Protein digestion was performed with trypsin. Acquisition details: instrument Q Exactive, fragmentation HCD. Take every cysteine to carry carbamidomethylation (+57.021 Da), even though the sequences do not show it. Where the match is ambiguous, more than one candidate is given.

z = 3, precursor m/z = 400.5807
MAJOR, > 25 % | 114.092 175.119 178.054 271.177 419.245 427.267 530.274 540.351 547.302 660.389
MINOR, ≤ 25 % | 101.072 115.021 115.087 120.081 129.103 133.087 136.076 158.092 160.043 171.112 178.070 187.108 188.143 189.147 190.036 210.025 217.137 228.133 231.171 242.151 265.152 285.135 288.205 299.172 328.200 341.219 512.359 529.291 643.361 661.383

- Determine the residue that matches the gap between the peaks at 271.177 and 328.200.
  With a residue mass of 57.021, glycine (G) matches the gap of 57.023.

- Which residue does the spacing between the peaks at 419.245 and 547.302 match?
  The gap amounts to 128.057; the matching residue is glutamine (Q) at residue mass 128.059.

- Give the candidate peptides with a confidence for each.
  KAAGVILQMIR
Conf.: 99%

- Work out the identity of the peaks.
  175.119,y1
288.205,y2
419.245,y3
547.302,y4
660.389,y5
271.177,b3
328.200,b4
427.267,b5
540.351,b6
158.092,y1-NH3
529.291,y4-H2O
530.274,y4-NH3
643.361,y5-NH3
512.359,a6
228.133,int AGV
242.151,int LQ
299.172,int AAGV
341.219,int AGVI
101.072,imm Q

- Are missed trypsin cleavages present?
  Missed cleavages: 1; C-terminal to K1.

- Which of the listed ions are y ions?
  y1, y2, y3, y4 and y5.

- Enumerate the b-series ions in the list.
  b3, b4, b5 and b6.